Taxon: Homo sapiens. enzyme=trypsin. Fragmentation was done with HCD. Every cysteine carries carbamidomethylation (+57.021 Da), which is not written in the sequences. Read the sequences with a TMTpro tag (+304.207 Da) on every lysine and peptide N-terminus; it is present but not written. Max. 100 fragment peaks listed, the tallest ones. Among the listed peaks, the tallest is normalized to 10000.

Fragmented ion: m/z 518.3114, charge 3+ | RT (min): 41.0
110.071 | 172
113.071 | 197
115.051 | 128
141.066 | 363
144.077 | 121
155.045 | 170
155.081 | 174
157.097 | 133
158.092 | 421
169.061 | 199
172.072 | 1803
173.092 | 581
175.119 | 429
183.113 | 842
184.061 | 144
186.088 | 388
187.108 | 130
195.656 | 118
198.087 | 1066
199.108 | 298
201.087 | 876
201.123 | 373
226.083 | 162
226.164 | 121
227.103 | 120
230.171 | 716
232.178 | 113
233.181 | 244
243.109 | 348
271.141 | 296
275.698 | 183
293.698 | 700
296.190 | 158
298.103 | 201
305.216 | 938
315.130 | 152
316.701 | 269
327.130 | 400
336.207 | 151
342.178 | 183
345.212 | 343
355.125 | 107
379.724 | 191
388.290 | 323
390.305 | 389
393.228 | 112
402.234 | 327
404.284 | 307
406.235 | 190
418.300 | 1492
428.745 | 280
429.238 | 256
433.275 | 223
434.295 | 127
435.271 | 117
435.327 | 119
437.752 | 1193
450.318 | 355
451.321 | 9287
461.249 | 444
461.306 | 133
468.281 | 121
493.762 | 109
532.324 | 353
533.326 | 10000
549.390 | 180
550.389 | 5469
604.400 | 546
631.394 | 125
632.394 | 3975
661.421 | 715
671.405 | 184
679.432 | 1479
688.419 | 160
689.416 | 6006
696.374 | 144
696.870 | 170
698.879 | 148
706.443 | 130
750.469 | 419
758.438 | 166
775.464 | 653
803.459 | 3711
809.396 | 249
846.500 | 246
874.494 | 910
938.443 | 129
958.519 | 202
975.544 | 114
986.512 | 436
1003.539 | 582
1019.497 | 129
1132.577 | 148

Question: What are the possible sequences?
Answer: LDVGNAEVK [99%]

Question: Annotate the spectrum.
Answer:
internal GN-CO: 144.077
internal VG: 157.097
internal NA-CO: 158.092
internal GN: 172.072
internal AE-CO: 173.092
internal NA: 186.088
internal AE: 201.087
y1^2: 226.164
internal GNA: 243.109
internal VGN: 271.141
y2^2: 275.698
intact tag: 305.216
internal NAE: 315.130
internal VGNA: 342.178
a1: 390.305
b1: 418.300
y1-NH3: 434.295
y1: 451.321
b2: 533.326
y2: 550.389
a3: 604.400
b3: 632.394
y3-H2O: 661.421
b4-H2O: 671.405
y3: 679.432
b4: 689.416
y4: 750.469
a5: 775.464
b5: 803.459
y5-H2O: 846.500
b6: 874.494
a7: 975.544
b7-NH3: 986.512
b7: 1003.539

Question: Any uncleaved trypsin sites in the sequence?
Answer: None were missed.

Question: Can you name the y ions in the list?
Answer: y1, y2, y3 and y4.